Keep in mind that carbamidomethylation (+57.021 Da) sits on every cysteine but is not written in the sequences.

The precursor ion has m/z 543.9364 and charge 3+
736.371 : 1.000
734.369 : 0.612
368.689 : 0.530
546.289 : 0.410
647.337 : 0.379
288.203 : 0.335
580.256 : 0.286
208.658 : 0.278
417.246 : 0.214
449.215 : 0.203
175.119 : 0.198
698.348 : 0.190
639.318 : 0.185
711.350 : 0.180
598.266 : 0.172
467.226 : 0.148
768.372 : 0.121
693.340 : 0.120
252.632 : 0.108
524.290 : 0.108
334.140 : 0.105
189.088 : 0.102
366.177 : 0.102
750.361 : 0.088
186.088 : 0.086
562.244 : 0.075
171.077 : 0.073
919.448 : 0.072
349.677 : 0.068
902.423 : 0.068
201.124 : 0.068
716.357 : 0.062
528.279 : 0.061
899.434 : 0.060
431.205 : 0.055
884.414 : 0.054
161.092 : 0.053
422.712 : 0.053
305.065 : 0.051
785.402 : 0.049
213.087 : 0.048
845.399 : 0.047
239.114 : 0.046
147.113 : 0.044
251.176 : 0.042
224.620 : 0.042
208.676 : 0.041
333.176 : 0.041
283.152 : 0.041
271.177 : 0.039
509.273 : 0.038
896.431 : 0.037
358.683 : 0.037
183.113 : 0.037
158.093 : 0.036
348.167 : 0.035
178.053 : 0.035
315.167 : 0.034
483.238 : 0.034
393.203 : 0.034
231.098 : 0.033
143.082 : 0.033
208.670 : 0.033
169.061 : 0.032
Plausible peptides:
1) EVHTMLGQSTEEIR - near certain
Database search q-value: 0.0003
Protein match: Apolipoprotein E (Apoe, P08226)
Position in protein: 131-144
Precursor neutral mass: 1628.787 Da
Peptide ends: one end was not made by the enzyme
Labelled peaks:
734.37 → y6
546.29 → y4
647.34 → y5
288.20 → y2
580.26 → b5-H2O
417.25 → y3
449.22 → b4-H2O
175.12 → y1
711.35 → b6
598.27 → b5
467.23 → b4
768.37 → b7
693.34 → b6-H2O
189.09 → int(ST)
366.18 → b3
750.36 → b7-H2O
186.09 → int(GQ)
171.08 → int(ST-H2O)
919.45 → y8
902.42 → y8-NH3
201.12 → a2
716.36 → y6-H2O
528.28 → y4-H2O
161.09 → int(ST-CO)
422.71 → y7-H2O²⁺
213.09 → int(TE-H2O)
845.40 → y7-NH3
239.11 → int(HT)
271.18 → y2-NH3
896.43 → b8
358.68 → y6-H2O²⁺
158.09 → y1-NH3
348.17 → b3-H2O
315.17 → y5-H2O²⁺
483.24 → int(HTML)
231.10 → int(TE)

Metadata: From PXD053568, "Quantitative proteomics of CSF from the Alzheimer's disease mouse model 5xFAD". This one is from Mus musculus. 5 µL CSF digested with LysC/trypsin in ammonium bicarbonate with deoxycholate, reduced and alkylated, STAGE-tip C18 desalting; EASY-nLC 1000, 120 min gradient, Q Exactive HF, DDA and DIA; label-free quantification. Sample details: material: cerebrospinal fluid. Proteins were proteolysed with trypsin. How were the spectra acquired? On Q Exactive HF, using HCD.